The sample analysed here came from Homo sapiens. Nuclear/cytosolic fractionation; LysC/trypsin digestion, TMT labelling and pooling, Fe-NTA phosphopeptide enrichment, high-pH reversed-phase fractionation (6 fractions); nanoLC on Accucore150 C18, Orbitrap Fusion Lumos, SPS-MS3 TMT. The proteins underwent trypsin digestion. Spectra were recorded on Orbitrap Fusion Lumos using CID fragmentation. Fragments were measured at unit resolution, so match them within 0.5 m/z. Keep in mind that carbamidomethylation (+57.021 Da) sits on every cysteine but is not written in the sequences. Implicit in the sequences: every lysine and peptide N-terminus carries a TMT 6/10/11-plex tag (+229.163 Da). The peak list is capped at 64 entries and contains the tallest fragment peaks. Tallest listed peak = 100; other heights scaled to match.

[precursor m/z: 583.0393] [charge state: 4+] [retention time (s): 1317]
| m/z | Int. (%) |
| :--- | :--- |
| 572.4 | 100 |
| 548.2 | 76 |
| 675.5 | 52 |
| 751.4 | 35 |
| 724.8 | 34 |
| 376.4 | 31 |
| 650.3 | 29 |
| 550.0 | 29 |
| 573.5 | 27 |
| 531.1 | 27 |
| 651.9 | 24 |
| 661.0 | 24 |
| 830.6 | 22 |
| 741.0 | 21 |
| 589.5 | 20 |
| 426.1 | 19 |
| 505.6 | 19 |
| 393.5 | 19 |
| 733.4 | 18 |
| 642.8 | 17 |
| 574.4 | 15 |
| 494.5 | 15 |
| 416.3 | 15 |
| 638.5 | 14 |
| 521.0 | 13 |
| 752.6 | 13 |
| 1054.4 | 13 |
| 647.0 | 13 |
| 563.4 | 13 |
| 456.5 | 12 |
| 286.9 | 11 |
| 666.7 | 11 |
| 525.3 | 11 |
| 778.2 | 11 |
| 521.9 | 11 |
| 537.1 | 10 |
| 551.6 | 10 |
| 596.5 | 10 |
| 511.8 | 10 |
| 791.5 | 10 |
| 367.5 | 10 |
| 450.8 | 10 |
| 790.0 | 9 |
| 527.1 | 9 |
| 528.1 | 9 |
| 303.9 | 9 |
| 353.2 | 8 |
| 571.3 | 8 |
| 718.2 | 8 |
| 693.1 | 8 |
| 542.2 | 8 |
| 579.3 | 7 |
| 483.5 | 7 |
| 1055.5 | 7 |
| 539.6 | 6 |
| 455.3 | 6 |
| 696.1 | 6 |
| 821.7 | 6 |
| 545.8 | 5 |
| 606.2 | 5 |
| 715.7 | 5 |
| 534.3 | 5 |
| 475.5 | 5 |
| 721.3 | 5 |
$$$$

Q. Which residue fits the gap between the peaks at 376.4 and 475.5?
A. Measured gap 99.1 versus residue mass 99.1: a match to valine (V).

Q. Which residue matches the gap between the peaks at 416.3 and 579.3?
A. The distance between the peaks is 163.0, which fits the residue mass of tyrosine (Y), 163.1.

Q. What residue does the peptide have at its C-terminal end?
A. Lysine (K)

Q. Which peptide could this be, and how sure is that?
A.
1) SVYATMGDHENRS(+79.97)PVK [0.99]

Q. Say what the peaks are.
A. 376.4 (y1+), 475.5 (y2+), 572.4 (y3+), 286.9 (y3++), 638.5 (y8++), 696.1 (y9++), 724.8 (y10++), 483.5 (y10+++), 790.0 (y11++), 416.3 (b2+), 579.3 (b3+), 650.3 (b4+), 751.4 (b5+), 1054.4 (b8+), 596.5 (b9++), 661.0 (b10++), 589.5 (y8-H3PO4++), 647.0 (y9-H3PO4++), 675.5 (y10-H3PO4++), 741.0 (y11-H3PO4++), 791.5 (y12-H3PO4++), 733.4 (b5-H2O+), 830.6 (b13-H3PO4++), 651.9 (b10-H2O++ or b15+++), 573.5 (y3+ iso1), 1055.5 (b8+ iso1)